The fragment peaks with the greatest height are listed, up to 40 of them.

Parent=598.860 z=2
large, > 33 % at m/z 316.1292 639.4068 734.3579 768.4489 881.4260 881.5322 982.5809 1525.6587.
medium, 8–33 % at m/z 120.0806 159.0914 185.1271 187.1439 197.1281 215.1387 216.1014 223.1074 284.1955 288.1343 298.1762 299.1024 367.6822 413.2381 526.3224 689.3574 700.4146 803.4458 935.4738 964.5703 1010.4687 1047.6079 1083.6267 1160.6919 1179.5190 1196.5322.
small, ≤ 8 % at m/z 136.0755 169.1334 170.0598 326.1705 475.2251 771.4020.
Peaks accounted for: y1 185.1271 | y2 284.1955 | y3 413.2381 | y4 526.3224 | y5 639.4068 | y6 768.4489 | y7 881.5322 | y8 982.5809 | y9 1083.6267 | b2 215.1387 | y8-H2O 964.5703 | b2-H2O 197.1281 | b3-H2O 298.1762 | a2 187.1439
Suggested sequence: LTTLELLEVR[Label:13C(6)15N(4)]
Certainty: high
Mods: a heavy SILAC label on R10 | Chemical formula: C47[13C]6H95N9[15N]4O17 | Explained intensity: 47% | Bond coverage: 9 of 9 | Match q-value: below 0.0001 | From protein: Spectrin beta chain, non-erythrocytic 1 (SPTBN1, Q01082) | Protein's organism: Homo sapiens | Neutral mass: 1195.705 Da

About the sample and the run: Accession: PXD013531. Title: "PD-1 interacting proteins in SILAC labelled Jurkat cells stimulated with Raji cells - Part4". Biological source: Homo sapiens. Recorded for this sample: strain: Jurkat T cells with heavy-labelled Raji B cells; material: PD-1-OST affinity-purified complexes from cell lysate; extract: Strep-Tactin affinity purification. Proteins were cut into peptides with trypsin. Mass spectrometer used: Orbitrap Fusion Lumos. Fragments with a clear isotope pattern were recalculated as singly charged ions.